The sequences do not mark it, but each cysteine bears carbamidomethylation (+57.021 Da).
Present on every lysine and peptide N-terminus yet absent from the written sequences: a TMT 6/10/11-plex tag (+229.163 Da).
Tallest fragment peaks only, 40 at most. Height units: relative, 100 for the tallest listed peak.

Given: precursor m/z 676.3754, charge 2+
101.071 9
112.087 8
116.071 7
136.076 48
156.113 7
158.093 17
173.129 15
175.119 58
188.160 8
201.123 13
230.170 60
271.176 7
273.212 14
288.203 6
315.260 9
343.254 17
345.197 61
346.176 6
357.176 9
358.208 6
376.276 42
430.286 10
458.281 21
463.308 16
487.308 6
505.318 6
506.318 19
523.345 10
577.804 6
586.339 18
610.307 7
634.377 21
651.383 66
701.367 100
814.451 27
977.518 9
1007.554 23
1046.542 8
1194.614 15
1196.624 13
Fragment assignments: 175.119 is y1+ +R | 288.203 is y2+ +I | 651.383 is y5+ +IYS | 1007.554 is y8+ +IQD | 345.197 is b1+ +D | 458.281 is b2+ +I | 586.339 is b3+ +Q | 701.367 is b4+ +D | 814.451 is b5+ +I | 977.518 is b6+ +Y | 158.093 is y1-NH3+ | 271.176 is y2-NH3+ | 358.208 is y3-NH3+ | 1046.542 is b7-H2O+ | 430.286 is a2+ | 173.129 is internal-SI-CO | 201.123 is internal-SI | 357.176 is internal-IQD | 101.071 is Imm-Q | 112.087 is Imm-R-NH3 | 136.076 is Imm-Y | 230.170 is whole tag
Leading candidate: DIQDIYSIR, 99%
Molecular formula: C57[13C]4H99N14[15N]O19; Theoretical neutral mass: 1350.7346 Da; Precursor mass error: +1.2 ppm; Explained intensity: 72%; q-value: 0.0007; Protein: Focadhesin (Focad, A2AKG8); Location: 123-131; Taxon: Mus musculus; Precursor neutral mass: 1350.736 Da; Residues whose order the peaks leave open: none

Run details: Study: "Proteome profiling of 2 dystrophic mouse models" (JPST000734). Sample origin: Mus musculus. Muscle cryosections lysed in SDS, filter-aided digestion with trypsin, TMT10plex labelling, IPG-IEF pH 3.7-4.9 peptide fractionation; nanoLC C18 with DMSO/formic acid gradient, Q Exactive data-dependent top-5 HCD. Recorded for this sample: strain: C57BL/6 background; material: tibialis anterior muscle; health: mixed: healthy and Duchenne muscular dystrophy models; time: 16 weeks of age; multiplexed genotypes: wild type, mdx, mdx52 (3 mice each); fraction: IEF fraction 20. Protein cleavage by trypsin. The mass spectrometer used was Q Exactive, with HCD as the fragmentation method.